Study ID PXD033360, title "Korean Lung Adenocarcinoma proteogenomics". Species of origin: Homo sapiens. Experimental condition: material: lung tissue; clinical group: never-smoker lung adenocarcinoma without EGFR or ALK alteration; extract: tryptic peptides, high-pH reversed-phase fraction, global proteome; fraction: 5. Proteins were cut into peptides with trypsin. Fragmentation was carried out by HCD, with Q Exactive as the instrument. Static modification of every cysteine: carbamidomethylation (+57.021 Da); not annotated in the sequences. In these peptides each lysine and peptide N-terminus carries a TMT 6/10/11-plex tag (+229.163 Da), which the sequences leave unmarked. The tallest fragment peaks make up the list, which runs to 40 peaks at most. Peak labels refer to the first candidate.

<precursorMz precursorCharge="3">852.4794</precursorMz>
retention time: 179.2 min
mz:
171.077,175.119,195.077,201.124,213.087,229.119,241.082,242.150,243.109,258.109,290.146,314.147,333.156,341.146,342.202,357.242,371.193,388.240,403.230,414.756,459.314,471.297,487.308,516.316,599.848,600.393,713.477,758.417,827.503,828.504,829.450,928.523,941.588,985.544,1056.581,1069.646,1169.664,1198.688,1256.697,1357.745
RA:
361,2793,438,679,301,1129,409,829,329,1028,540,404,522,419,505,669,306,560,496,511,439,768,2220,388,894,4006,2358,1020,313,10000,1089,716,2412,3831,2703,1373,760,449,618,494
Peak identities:
- y1 +R, 175.119
- y2 +D, 290.146
- y3 +L, 403.230
- y4 +L, 516.316
- y6 +NQ, 758.417
- y7 +A, 829.450
- y8 +V, 928.523
- y9 +G, 985.544
- y10 +A, 1056.581
- y11 +L, 1169.664
- y12 +S, 1256.697
- y13 +T, 1357.745
- b2 +GT, 388.240
- b3 +V, 487.308
- b4 +L, 600.393
- b5 +L, 713.477
- b6 +D, 828.504
- b7 +L, 941.588
- b8 +Q, 1069.646
- b9 +E, 1198.688
- a3, 459.314
- internal TV, 201.124
- internal LD, 229.119
- internal LQ, 242.150
- internal NQ, 243.109
- internal QE, 258.109
- internal ANQ, 314.147
- internal LLD, 342.202
- internal LQE, 371.193
Peptide: GTVLLDLQETSLAGVANQLLDR - 0.99
Elemental formula: C108[13C]4H192N29[15N]O37
Precursor mass error: -0.2 ppm
Share of listed intensity explained: 89%
Bond coverage: 19 of 21
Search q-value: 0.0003
From protein: Band 3 anion transport protein (SLC4A1, P02730)
Taxon: Homo sapiens
Stretches of unproven order: G1-T2, N17-Q18